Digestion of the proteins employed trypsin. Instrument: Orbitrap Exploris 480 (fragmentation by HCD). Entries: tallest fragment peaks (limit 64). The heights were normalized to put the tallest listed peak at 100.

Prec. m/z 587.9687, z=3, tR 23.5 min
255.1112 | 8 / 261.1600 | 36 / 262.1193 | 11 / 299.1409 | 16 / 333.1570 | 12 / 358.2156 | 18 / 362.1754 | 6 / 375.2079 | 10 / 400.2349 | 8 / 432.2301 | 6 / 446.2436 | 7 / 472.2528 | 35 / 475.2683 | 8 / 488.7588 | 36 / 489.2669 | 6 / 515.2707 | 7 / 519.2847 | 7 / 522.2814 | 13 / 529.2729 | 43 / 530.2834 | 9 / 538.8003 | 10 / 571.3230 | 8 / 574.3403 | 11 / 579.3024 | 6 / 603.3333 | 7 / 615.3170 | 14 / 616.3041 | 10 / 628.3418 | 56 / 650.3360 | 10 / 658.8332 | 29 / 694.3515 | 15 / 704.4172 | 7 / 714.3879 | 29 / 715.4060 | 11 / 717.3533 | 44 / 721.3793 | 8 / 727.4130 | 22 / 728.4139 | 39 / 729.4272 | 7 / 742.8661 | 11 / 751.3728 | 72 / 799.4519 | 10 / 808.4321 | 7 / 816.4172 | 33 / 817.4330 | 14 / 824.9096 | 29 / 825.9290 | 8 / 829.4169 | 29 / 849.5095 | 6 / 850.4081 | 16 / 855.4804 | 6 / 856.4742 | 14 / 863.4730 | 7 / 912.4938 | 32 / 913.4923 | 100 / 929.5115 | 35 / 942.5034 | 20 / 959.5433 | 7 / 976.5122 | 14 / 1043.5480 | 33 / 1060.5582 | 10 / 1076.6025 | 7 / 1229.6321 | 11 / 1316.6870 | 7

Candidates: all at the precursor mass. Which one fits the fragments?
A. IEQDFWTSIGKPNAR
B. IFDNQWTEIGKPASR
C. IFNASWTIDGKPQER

Choose C, IFNASWTIDGKPQER.

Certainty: 99%
Identified fragments:
m/z 751.3728: y13++
m/z 529.2729: y4
m/z 261.1600: b2
m/z 1043.5480: y9
m/z 658.8332: y11++
m/z 829.4169: y7
m/z 714.3879: y6
m/z 824.9096: y14++
m/z 942.5034: y8
m/z 694.3515: y12++
m/z 615.3170: y10++
m/z 522.2814: y9++
m/z 333.1570: int. FNA
m/z 742.8661: y13-NH3++
m/z 1229.6321: y10
m/z 446.2436: b4